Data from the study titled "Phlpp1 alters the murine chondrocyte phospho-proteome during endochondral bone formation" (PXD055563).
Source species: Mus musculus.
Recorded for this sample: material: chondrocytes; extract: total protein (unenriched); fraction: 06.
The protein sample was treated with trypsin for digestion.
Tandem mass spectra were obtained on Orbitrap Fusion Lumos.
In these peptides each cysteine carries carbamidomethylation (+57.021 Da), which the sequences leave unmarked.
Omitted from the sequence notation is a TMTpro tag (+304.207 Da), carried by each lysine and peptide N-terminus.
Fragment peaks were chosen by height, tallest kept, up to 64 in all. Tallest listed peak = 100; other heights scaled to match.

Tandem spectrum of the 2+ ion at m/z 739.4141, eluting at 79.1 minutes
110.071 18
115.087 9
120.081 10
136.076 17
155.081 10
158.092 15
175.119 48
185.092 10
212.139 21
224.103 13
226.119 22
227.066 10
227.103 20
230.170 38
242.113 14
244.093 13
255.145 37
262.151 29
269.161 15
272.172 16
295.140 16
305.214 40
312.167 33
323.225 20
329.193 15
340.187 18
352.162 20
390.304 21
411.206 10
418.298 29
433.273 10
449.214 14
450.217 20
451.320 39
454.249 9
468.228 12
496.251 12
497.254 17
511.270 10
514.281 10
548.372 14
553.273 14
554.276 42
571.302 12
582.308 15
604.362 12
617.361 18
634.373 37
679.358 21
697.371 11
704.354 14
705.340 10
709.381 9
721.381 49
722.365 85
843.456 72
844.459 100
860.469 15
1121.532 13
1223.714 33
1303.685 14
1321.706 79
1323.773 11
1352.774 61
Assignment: LGEYMEK
How sure: about even
Other possibilities: ITDPEILESR picked at isotope +1 [less likely]
Fragment assignments (top candidate):
- y1, 451.320
- b1, 418.298
- b3, 604.362
- a1, 390.304
- imm(Y), 136.076
- cleaved tag, 305.214